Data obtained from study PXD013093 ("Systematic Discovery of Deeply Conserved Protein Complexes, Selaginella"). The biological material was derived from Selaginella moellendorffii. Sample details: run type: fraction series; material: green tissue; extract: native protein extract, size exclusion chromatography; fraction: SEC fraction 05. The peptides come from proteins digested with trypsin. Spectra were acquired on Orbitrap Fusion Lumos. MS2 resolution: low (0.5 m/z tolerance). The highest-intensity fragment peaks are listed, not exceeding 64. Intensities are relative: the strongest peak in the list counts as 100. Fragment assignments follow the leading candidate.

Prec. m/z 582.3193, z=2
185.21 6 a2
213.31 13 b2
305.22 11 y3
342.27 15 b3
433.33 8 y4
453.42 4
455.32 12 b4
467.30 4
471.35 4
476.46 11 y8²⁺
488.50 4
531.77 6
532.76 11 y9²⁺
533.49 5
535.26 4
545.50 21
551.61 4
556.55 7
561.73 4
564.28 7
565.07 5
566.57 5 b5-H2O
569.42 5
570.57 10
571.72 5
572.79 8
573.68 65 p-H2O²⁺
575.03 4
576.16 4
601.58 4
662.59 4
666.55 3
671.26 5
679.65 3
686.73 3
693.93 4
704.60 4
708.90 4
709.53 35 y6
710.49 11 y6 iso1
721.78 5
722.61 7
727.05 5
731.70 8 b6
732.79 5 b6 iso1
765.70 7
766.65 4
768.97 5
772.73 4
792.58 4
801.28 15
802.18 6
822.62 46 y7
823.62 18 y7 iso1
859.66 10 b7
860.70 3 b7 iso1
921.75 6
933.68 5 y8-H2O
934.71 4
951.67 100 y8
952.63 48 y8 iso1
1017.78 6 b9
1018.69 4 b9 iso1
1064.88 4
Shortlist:
1) VLELEFQGTK, probability 99%
Formula: C53H86N12O17
Calculated mass: 1162.6234 Da
Explained intensity: 67%
Bond coverage: 7 of 9
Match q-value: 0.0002
Precursor neutral mass: 1162.624 Da
Residues whose order the peaks leave open: E5-F6, G8-T9